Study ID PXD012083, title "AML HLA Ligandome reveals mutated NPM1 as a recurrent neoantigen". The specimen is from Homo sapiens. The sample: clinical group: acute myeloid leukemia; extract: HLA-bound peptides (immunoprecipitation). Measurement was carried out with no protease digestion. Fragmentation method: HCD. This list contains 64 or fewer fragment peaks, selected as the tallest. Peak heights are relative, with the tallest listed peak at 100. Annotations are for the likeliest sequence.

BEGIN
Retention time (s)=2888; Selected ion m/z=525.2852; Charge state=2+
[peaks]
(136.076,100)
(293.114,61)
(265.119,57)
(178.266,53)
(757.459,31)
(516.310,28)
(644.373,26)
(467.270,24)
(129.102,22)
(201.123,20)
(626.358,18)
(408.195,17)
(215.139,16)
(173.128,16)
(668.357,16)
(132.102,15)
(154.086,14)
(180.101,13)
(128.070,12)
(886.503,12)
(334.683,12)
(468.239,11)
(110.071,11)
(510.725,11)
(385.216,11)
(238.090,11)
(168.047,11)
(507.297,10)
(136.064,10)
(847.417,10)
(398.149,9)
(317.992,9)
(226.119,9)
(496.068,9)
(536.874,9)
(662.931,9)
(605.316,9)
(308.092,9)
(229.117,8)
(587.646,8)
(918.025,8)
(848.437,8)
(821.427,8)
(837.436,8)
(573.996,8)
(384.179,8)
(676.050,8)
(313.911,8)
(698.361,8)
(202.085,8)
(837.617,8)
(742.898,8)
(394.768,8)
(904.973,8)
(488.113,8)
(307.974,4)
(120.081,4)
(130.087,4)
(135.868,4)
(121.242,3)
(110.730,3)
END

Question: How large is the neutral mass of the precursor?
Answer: 1048.556 Da, the result of (m/z minus 1.00728) times 2.

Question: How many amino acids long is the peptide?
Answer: Residues: 9.

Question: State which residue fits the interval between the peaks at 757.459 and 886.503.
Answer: A difference of 129.044 is observed; it matches glutamate (E), residue mass 129.043.

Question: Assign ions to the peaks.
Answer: 136.08 [Imm-Y] | 293.11 [b2] | 265.12 [a2] | 757.46 [y7] | 516.31 [y5] | 644.37 [y6] | 132.10 [y1] | 886.50 [y8] | 385.22 [internal KGQA] | 847.42 [b7]

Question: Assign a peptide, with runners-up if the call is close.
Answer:
  YEIQKGQAL - 99%

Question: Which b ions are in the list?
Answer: b2 and b7.

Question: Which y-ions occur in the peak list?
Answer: y1, y5, y6, y7 and y8.

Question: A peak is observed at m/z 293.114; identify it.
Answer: m/z 293.114 is identified as b2, representing the first 2 residues (YE), charge 1+.